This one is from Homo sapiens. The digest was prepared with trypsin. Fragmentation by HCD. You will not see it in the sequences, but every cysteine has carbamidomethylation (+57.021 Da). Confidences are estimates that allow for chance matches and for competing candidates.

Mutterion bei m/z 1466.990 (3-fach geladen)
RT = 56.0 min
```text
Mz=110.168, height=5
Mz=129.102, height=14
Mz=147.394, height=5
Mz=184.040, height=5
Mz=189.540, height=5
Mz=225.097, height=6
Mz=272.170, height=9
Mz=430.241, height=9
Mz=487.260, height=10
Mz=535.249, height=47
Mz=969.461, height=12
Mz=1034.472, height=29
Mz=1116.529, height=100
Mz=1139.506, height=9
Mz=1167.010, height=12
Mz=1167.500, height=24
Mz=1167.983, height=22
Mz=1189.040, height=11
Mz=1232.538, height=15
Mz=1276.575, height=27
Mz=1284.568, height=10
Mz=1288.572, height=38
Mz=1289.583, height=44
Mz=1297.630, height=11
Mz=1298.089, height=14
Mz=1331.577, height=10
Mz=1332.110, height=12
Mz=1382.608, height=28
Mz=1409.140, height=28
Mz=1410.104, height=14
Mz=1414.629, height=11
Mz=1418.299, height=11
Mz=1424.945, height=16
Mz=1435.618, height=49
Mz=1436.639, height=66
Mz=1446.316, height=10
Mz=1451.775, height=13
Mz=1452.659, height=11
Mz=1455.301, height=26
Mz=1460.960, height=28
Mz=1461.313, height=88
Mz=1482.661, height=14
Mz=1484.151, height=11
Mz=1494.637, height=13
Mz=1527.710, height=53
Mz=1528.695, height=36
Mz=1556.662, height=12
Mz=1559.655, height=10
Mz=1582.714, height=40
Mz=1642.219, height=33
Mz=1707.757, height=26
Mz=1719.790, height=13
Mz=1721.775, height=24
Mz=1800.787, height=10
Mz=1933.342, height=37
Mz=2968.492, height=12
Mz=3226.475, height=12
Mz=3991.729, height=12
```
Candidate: KQYDTYGEEGLKDGHQSSHGDIFSHFFGDFGFMFGGTPR
Chance of being right: 0.90
Molecular formula: C199H272N52O61S; Monoisotopic mass: 4397.9501 Da; Share of listed intensity explained: 62%; Cleavages seen: 16 of 38; Protein match: DnaJ homolog subfamily B member 11 (DNAJB11, Q9UBS4); Organism: Homo sapiens; Residues whose order the peaks leave open: K1-D4, T5-Y6, G7-E8, E9-L11, K12-D13, G14-H15, Q16-D21, I22-S24, G28-D29, G31-F34, G36-T37, P38-R39
Interpreted peaks:
ion	m/z
internal SH	225.097
y2	272.170
y4	430.241
y5	487.260
b4	535.249
y9	969.461
y10	1116.529
b21++	1167.010
b11	1284.568
y12	1288.572
y12 M+1	1289.583
b24-H2O++	1331.577
b24-NH3++	1332.110
b25++	1409.140
y13	1435.618
y26++	1436.639
precursor-H2O+++	1460.960
precursor-NH3+++	1461.313
b26++	1482.661
b13	1527.710
y14	1582.714
b29++	1642.219
y31++	1707.757
y15	1719.790
b15	1721.775
y33++	1800.787